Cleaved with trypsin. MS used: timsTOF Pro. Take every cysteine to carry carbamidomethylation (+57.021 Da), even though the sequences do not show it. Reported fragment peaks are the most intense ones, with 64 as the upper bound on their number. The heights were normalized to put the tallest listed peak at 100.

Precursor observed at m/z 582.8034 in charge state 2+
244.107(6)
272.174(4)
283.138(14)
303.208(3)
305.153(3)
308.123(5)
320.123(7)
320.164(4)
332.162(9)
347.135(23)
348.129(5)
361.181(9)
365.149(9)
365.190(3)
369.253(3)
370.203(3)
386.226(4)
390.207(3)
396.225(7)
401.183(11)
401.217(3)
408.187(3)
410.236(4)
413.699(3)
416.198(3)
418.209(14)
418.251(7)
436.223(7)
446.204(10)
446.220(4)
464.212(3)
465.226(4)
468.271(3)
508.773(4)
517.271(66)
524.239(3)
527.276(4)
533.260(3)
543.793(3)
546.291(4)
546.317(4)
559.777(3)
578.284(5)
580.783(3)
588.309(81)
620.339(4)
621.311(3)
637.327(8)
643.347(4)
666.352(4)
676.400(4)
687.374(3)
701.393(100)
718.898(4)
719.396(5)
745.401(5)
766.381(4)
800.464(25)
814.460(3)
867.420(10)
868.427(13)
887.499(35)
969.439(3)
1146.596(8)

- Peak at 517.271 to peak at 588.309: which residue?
  Observed difference: 71.038. Matching residue: alanine (A). Residue mass: 71.037.

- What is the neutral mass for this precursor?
  M = (m/z − 1.00728) × 2 = 1163.592 Da.

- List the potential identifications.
  GGYSVLAGVGER
Posterior probability: 98%
Other possibilities: none

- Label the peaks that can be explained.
  361.181 (y3) | 517.271 (y5) | 588.309 (y6) | 701.393 (y7) | 800.464 (y8) | 887.499 (y9) | 365.149 (b4) | 464.212 (b5) | 347.135 (b4-H2O) | 446.204 (b5-H2O) | 308.123 (internal GYS)

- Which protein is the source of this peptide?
  ATP synthase subunit beta (atpD, Q9A2V9), residues 234 to 245.

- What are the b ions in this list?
  b4 and b5.

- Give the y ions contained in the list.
  y3, y5, y6, y7, y8 and y9.